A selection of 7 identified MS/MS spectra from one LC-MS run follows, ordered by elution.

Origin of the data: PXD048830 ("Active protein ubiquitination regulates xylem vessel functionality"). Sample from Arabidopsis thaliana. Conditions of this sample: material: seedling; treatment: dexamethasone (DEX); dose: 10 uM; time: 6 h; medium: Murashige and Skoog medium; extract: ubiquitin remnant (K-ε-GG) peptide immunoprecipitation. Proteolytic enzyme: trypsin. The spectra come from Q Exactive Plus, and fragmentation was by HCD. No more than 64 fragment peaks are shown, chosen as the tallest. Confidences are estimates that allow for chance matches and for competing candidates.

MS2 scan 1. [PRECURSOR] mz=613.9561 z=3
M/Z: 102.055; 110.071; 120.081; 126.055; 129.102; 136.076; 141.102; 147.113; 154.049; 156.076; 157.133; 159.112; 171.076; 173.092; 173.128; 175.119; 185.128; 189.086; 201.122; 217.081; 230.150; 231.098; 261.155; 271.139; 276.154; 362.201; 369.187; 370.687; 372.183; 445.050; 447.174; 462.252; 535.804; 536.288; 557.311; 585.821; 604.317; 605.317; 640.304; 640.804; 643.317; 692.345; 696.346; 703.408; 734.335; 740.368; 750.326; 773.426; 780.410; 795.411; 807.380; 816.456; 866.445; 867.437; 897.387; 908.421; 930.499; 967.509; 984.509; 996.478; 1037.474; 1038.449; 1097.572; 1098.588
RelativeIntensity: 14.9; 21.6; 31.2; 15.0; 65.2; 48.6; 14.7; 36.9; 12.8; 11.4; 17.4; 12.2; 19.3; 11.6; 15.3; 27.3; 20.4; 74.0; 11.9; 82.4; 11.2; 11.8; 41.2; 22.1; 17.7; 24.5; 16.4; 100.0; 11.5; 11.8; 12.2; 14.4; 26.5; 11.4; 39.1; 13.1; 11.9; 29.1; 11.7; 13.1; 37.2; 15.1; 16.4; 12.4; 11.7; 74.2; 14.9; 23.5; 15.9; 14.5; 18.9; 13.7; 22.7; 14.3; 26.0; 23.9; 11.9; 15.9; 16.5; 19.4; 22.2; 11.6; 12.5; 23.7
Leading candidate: SEETLK[+114.0429]ETDTESVEK as its M+1 isotope
Est. probability: 99%
Calculated mass: 1837.8429 Da; Intensity explained: 28%; Order not fixed by the main ion series: S1-E2, E3-T4, T10-E11, S12-V13
Interpreted peaks:
imm(E): 102.055
y1-H2O: 129.102
y1: 147.113
a2: 189.086
b2: 217.081
y2: 276.154
b4: 447.174
y4: 462.252
y10²⁺: 640.304
y10²⁺ iso1: 640.804
y6: 692.345
y7: 807.380
y8: 908.421
y9: 1037.474

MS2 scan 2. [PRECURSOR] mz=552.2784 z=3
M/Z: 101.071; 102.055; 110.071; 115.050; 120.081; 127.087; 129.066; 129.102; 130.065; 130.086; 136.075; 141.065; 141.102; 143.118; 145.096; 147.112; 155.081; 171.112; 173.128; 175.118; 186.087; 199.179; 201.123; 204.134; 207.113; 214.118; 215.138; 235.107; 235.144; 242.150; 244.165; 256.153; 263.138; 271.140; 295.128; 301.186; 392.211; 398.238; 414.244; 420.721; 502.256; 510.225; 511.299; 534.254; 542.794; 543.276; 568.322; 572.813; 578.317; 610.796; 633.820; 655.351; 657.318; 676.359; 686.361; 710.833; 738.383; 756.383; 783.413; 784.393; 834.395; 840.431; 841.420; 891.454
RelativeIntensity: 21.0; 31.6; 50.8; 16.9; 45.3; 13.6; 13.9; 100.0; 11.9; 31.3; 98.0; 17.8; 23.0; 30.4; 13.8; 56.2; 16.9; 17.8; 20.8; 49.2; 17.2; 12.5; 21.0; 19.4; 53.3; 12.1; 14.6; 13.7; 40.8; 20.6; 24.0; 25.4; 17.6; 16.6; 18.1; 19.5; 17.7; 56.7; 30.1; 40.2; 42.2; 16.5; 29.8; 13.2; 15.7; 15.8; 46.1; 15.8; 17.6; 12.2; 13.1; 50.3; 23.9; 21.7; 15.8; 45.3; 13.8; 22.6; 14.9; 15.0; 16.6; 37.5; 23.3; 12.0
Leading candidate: AK[+114.0429]DLDVNESGPPAAR as its M+1 isotope
Est. probability: 99%
Calculated mass: 1652.8118 Da; Intensity explained: 21%; Species: Arabidopsis thaliana; Order not fixed by the main ion series: A1-D5, P12-A14
Interpreted peaks:
imm(E): 102.055
y1: 175.118
y5²⁺: 256.153
b4-NH3²⁺: 263.138
y4: 414.244
y5: 511.299
y6: 568.322
y7: 655.351
b5: 657.318
b6-H2O: 738.383
b6: 756.383
y8: 784.393

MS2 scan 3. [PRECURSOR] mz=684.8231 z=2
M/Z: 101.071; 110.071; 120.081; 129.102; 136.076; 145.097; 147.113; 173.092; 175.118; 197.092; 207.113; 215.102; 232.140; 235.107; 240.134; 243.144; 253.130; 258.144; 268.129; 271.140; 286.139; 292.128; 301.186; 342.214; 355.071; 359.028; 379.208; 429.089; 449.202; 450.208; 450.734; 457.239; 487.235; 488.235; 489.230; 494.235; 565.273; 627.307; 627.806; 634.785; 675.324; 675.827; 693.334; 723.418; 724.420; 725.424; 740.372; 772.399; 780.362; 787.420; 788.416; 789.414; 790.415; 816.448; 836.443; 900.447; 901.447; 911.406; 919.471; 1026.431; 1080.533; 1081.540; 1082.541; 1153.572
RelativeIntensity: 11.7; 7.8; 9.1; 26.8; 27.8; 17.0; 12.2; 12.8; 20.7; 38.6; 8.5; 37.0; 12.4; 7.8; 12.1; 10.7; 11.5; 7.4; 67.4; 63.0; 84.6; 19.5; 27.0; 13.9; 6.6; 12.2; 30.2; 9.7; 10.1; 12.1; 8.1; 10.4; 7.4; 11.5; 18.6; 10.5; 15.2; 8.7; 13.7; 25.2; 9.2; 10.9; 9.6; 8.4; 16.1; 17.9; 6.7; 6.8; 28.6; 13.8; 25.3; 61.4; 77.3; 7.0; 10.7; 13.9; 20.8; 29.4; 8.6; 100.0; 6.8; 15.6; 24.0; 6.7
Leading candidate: VK[+114.0429]DMSQADFGR as its M+1 isotope
Est. probability: 99%
Calculated mass: 1366.6299 Da; Intensity explained: 25%; Order not fixed by the main ion series: none
Interpreted peaks:
imm(Q): 101.071
imm(F): 120.081
y1: 175.118
y2: 232.140
b2: 342.214
y3: 379.208
b3: 457.239
y4: 494.235
y5: 565.273
y10²⁺: 634.785
y6: 693.334
y7: 780.362
y8: 911.406
y9: 1026.431

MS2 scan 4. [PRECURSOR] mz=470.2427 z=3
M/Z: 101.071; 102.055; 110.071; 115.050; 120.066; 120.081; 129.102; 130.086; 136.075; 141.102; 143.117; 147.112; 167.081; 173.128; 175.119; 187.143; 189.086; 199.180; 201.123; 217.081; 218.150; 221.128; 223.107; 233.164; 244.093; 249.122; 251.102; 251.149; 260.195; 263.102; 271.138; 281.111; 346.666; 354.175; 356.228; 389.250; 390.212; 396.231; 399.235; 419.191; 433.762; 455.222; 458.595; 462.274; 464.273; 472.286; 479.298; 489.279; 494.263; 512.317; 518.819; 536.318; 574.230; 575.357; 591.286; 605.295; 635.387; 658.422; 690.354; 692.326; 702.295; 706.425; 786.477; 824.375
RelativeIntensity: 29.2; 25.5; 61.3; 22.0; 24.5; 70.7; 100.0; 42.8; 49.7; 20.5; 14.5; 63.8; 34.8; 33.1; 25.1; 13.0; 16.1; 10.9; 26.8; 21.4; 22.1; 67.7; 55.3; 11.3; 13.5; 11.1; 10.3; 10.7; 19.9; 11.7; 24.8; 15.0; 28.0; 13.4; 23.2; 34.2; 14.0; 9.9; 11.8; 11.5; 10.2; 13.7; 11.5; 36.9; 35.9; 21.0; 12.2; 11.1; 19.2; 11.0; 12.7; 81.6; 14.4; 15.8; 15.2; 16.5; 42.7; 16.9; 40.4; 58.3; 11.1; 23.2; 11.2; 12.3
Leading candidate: LSEEDQAVFK[+114.0429]K as its M+1 isotope
Est. probability: 99%
Calculated mass: 1406.7042 Da; Intensity explained: 36%; Order not fixed by the main ion series: L1-S2, E3-D5
Interpreted peaks:
imm(Q): 101.071
imm(E): 102.055
imm(F): 120.081
y1-H2O: 129.102
y1-NH3: 130.086
y1: 147.112
a2: 173.128
b2: 201.123
y2: 389.250
int VFK[+114.0429]: 489.279
y3: 536.318
b5: 574.230
y4: 635.387
b6: 702.295
y5: 706.425

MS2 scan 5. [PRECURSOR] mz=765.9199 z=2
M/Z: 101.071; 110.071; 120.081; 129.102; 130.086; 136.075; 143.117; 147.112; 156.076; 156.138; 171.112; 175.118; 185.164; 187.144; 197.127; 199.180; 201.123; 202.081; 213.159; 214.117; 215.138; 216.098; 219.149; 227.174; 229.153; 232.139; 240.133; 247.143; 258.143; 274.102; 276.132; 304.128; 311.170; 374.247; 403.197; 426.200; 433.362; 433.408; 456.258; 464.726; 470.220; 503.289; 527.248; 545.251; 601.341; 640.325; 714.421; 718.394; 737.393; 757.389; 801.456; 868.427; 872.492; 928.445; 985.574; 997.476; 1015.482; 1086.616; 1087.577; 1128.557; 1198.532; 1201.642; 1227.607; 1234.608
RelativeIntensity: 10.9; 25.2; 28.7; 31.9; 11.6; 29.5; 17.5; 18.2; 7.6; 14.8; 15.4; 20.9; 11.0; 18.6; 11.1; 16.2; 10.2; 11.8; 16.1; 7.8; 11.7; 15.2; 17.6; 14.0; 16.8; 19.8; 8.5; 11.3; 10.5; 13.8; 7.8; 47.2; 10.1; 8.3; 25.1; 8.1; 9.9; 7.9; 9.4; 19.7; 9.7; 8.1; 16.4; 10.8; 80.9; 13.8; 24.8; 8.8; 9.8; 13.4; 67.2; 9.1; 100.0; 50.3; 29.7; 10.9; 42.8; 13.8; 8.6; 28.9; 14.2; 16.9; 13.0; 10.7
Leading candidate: GLSADTIASLPSK[+114.0429]R as its M+1 isotope
Est. probability: 99%
Calculated mass: 1528.8209 Da; Intensity explained: 39%; Order not fixed by the main ion series: G1-L2, P11-K13
Interpreted peaks:
a2: 143.117
b2: 171.112
y1: 175.118
b3-H2O: 240.133
b3: 258.143
int SAD: 274.102
b4-H2O: 311.170
b5-H2O: 426.200
b6-H2O: 527.248
b6: 545.251
y4: 601.341
b7-H2O: 640.325
y5: 714.421
y6: 801.456
y7: 872.492
y8: 985.574
y9: 1086.616
y10: 1201.642

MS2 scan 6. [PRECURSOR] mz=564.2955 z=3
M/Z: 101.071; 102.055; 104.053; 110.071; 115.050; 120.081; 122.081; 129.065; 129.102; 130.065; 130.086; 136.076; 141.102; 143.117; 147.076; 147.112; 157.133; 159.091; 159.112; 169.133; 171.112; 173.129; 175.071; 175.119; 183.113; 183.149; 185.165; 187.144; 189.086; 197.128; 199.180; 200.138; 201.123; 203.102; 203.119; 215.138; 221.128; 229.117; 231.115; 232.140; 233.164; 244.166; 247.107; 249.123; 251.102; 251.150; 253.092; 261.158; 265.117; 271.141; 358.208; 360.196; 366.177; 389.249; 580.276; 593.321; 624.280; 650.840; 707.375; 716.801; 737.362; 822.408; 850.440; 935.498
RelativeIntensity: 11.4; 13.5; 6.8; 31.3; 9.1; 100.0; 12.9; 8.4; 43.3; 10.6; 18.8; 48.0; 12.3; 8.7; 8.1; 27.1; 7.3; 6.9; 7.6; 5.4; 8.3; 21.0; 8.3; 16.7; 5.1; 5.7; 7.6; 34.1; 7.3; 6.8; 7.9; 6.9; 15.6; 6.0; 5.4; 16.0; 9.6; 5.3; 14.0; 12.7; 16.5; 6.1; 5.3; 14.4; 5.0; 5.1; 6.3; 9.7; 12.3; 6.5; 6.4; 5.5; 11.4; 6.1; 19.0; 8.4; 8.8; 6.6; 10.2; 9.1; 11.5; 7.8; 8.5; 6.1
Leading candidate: EFLDHIIK[+114.0429]STNMK as its M+1 isotope
Est. probability: 99%
Calculated mass: 1688.8556 Da; Intensity explained: 43%; Order not fixed by the main ion series: E1-F2, H5-I6, S9-M12
Interpreted peaks:
a1: 102.055
imm(M): 104.053
imm(H): 110.071
imm(F): 120.081
y1-H2O: 129.102
y1-NH3: 130.086
y1: 147.112
a2: 249.123
int LDH: 366.177
y5: 580.276
y9²⁺: 593.321
b5-H2O: 624.280
y10²⁺: 650.840
y11²⁺: 707.375
b6-H2O: 737.362
y6: 822.408
b7-H2O: 850.440
y7: 935.498

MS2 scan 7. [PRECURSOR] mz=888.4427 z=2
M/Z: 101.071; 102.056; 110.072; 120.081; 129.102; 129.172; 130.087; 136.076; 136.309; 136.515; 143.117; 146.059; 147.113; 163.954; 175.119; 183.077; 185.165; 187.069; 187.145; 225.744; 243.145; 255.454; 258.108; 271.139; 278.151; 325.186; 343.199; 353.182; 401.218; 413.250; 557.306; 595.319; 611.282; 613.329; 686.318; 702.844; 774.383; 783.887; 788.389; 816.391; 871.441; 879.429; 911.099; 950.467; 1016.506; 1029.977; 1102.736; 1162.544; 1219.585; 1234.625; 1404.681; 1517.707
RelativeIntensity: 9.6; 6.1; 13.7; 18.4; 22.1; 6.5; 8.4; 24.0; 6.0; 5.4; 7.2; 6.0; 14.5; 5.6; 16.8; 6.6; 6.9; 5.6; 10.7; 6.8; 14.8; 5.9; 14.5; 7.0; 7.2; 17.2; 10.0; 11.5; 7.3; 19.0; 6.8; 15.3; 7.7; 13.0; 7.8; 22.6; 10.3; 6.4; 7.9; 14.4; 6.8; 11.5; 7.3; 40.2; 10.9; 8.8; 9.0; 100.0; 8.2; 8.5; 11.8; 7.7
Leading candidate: EAGIK[+114.0429]PDPEIDAFMK as its M+1 isotope
Est. probability: 99%
Calculated mass: 1773.8607 Da; Intensity explained: 54%; Species: Arabidopsis thaliana; Order not fixed by the main ion series: E1-G3, P6-D7, P8-I10, D11-F13
Interpreted peaks:
a1: 102.056
imm(F): 120.081
y1-H2O: 129.102
y1-NH3: 130.087
y1: 147.113
b2-H2O: 183.077
int DA: 187.069
b3: 258.108
y2: 278.151
b4-H2O: 353.182
int GIK[+114.0429]: 413.250
b5-H2O: 595.319
y5: 611.282
b5: 613.329
y11²⁺: 702.844
precursor-NH3²⁺: 879.429
y8: 950.467
y10: 1162.544
y11: 1404.681